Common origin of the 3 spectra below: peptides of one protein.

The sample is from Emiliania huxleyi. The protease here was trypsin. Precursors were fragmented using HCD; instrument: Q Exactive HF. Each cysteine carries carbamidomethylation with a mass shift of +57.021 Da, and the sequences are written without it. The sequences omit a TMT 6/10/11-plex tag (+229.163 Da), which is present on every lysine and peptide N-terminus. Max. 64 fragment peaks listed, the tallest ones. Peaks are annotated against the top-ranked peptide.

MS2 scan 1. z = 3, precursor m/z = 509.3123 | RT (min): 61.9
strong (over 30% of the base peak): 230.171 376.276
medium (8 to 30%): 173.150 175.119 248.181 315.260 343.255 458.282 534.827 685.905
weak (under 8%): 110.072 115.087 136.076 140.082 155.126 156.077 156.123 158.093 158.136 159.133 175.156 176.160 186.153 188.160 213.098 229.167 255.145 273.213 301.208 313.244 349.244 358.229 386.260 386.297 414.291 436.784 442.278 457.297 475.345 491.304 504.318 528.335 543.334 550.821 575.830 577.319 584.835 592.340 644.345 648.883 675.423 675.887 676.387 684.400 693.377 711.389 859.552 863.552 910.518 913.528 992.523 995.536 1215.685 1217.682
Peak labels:
- 376.276: y1 +K
- 491.304: y2 +D
- 711.389: y4 +GY
- 534.827: y5++ +K
- 592.340: y6++ +D
- 343.255: b1 +L
- 458.282: b2 +D
- 436.784: b4++ +KG
- 575.830: b6++ +YD
- 693.377: y4-H2O
- 315.260: a1
- 136.076: Y immonium
- 230.171: tag ion
Likeliest peptide: LDKGYDK [99%]

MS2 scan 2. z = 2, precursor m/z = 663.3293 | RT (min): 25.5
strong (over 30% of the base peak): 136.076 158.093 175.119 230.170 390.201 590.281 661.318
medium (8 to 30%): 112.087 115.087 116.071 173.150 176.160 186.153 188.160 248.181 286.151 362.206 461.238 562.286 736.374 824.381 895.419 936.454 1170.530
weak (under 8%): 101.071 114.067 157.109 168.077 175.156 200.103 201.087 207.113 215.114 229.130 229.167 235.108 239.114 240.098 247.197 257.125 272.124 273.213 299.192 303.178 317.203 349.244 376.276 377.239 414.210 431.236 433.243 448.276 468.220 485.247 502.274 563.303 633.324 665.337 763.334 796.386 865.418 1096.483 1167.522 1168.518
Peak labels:
- 175.119: y1 +R
- 303.178: y3 +GA
- 431.236: y4 +Q
- 502.274: y5 +A
- 665.337: y6 +Y
- 736.374: y7 +A
- 865.418: y8 +E
- 936.454: y9 +A
- 390.201: b1 +C
- 461.238: b2 +A
- 590.281: b3 +E
- 661.318: b4 +A
- 824.381: b5 +Y
- 895.419: b6 +A
- 157.109: y1-H2O
- 158.093: y1-NH3
- 229.130: y2-NH3
- 286.151: y3-NH3
- 414.210: y4-NH3
- 485.247: y5-NH3
- 362.206: a1
- 433.243: a2
- 562.286: a3
- 633.324: a4
- 796.386: a5
- 200.103: internal AQ
- 201.087: internal AE
- 207.113: internal AY-CO
- 235.108: internal AY
- 257.125: internal AQG
- 272.124: internal AEA
- 101.071: Q immonium
- 112.087: R-NH3 immonium
- 136.076: Y immonium
- 230.170: tag ion
Likeliest peptide: CAEAYAQGAR [99%]

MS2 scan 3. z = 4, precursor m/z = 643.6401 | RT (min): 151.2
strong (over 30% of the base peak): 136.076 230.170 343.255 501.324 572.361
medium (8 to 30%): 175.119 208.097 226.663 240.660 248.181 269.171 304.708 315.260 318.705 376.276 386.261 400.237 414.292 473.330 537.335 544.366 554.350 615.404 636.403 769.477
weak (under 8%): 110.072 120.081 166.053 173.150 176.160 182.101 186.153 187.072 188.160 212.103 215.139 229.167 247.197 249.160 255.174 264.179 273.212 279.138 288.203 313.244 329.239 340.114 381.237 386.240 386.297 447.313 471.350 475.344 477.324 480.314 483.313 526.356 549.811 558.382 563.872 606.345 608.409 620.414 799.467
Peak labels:
- 376.276: y1 +K
- 475.344: y2 +V
- 343.255: b1 +L
- 480.314: b2 +H
- 240.660: b2++
- 537.335: b3 +G
- 269.171: b3++
- 636.403: b4 +V
- 318.705: b4++
- 799.467: b5 +Y
- 400.237: b5++
- 549.811: b8++ +LEG
- 558.382: y3-CH4SO
- 769.477: y5-CH4SO
- 315.260: a1
- 608.409: a4
- 110.072: H immonium
- 136.076: Y immonium
- 230.170: tag ion
Likeliest peptide: LHGVYLEGAVLKPNM[+15.9949]VK [99%]

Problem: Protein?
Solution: fructose-bisphosphate aldolase (EHUX00137_LOCUS43421, A0A6T0BKL7).

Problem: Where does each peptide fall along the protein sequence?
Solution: LDKGYDK (108-114), CAEAYAQGAR (142-151), LHGVYLEGAVLKPNMVK (228-244).

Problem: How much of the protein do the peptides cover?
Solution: Of the 377 residues in the protein, the peptides cover 34, or 9%.